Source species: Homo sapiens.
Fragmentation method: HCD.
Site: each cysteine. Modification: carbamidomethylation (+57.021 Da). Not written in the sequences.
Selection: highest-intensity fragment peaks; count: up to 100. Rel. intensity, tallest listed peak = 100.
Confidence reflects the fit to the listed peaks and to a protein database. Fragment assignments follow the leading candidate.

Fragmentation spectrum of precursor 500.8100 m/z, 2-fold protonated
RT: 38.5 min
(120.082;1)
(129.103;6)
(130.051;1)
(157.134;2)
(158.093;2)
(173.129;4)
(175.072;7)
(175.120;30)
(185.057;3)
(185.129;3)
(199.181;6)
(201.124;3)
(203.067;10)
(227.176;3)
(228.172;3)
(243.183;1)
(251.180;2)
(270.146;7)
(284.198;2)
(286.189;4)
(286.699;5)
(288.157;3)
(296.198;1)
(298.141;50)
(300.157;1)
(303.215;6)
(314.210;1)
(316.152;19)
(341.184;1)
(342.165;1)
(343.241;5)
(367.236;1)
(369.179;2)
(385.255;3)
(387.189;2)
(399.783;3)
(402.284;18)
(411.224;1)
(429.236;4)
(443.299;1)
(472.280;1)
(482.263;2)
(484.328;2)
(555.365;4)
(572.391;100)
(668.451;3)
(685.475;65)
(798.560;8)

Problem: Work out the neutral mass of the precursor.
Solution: (m/z − 1.00728) × 2 = 999.605 Da.

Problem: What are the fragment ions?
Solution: y1 +R 175.120 | y2 +K 303.215 | y3 +V 402.284 | y4 2+ +V 251.180 | y5 +A 572.391 | y5 2+ 286.699 | y6 +L 685.475 | y6 2+ 343.241 | y7 +L 798.560 | y7 2+ 399.783 | y8 2+ +S 443.299 | b2 +DS 203.067 | b3 +L 316.152 | b4 +L 429.236 | y1-NH3 158.093 | y2-NH3 286.189 | y3-NH3 385.255 | y4-NH3 484.328 | y5-NH3 555.365 | y6-NH3 668.451 | b2-H2O 185.057 | b3-H2O 298.141 | b4-H2O 411.224 | b5-H2O 482.263 | a2 175.072 | a3 288.157 | int. LA-CO 157.134 | int. SL-CO 173.129 | int. LA 185.129 | int. LL-CO 199.181 | int. SL 201.124 | int. LL 227.176 | int. VK 228.172 | int. LAV 284.198 | int. SLL-H2O 296.198 | int. SLL 314.210

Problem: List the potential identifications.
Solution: DSLLAVVKR
Assignment confidence: 99%
Other possibilities: none close

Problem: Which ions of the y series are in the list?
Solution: y1, y2, y3, y4, y5, y6, y7 and y8.

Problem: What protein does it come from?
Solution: Scaffold attachment factor B1 (SAFB, Q15424), residues 287 to 295 (not unique: other genes encoding it, 1).

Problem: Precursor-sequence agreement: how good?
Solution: Since the calculated m/z is 500.8111, the error works out to -2.2 ppm.

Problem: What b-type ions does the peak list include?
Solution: b2, b3 and b4.